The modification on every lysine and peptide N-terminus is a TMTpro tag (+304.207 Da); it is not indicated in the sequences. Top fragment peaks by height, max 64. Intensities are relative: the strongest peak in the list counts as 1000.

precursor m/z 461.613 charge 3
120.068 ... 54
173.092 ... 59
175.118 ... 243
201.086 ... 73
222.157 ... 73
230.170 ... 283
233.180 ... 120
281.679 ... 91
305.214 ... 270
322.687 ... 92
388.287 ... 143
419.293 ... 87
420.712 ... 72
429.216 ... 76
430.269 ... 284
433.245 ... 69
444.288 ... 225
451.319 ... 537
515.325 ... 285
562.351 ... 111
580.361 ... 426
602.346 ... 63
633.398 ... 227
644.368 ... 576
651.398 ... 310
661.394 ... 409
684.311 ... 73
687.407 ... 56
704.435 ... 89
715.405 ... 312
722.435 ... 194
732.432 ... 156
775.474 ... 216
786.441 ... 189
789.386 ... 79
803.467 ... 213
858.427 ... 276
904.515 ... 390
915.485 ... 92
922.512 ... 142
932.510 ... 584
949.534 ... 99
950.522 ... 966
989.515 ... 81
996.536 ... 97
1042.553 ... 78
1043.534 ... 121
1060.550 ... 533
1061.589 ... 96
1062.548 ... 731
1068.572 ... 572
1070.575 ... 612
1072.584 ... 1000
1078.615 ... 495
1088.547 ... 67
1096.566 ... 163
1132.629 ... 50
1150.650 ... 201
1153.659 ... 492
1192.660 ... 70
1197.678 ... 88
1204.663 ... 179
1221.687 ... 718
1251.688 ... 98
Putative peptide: RAEAAEK (almost certain)
Mods: only the fixed ones
Theoretical neutral mass: 1381.8175 Da
Share of listed intensity explained: 37%
Backbone bonds with an ion: 5 of 6
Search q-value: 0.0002
Neutral mass: 1381.817 Da
Peak labels: y2-H2O 2+ (281.679) | intact tag (305.214) | b3-NH3 2+ (322.687) | y1 (451.319) | b2-NH3 (515.325) | y2-H2O (562.351) | y2 (580.361) | a3 (633.398) | b3-NH3 (644.368) | y3 (651.398) | b3 (661.394) | a4 (704.435) | b4-NH3 (715.405) | y4 (722.435) | b4 (732.432) | a5 (775.474) | b5-NH3 (786.441) | b5 (803.467) | a6 (904.515) | b6-NH3 (915.485) | y6 (922.512) | b6 (932.510)

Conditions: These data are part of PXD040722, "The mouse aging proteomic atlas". Taxonomy: Mus musculus. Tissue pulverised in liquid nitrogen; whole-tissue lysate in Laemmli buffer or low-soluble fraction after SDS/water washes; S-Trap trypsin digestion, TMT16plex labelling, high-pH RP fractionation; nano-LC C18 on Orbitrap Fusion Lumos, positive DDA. The sample: strain: C57BL/6J; genotype: wild type; mixed in run: ages 6, 15, 24 and 30 months. The protease used was trypsin. The instrument used was Orbitrap Fusion Lumos.